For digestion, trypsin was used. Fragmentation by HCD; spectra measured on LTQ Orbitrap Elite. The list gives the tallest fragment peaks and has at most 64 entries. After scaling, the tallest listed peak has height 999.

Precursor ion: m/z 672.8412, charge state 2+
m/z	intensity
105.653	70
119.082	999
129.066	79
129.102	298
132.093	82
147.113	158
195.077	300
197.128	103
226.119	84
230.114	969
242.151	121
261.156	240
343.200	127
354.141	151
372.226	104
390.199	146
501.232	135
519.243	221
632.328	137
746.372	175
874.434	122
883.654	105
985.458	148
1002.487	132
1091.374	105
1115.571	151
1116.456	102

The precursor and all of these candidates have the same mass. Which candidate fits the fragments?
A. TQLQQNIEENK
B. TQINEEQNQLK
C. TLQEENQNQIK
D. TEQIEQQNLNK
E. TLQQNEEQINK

Choose A, TQLQQNIEENK. Matched ions (b and y): 11 for A, 5 for B, 3 for C, 2 for D and 5 for E.

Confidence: 99%
Peak identities: 129.102 y1-18 | 147.113 y1 | 230.114 b2 | 242.151 internal QL | 261.156 y2 | 343.200 b3 | 390.199 y3 | 501.232 y4-18 | 519.243 y4 | 632.328 y5 | 746.372 y6 | 874.434 y7 | 985.458 y8-17 | 1002.487 y8 | 1115.571 y9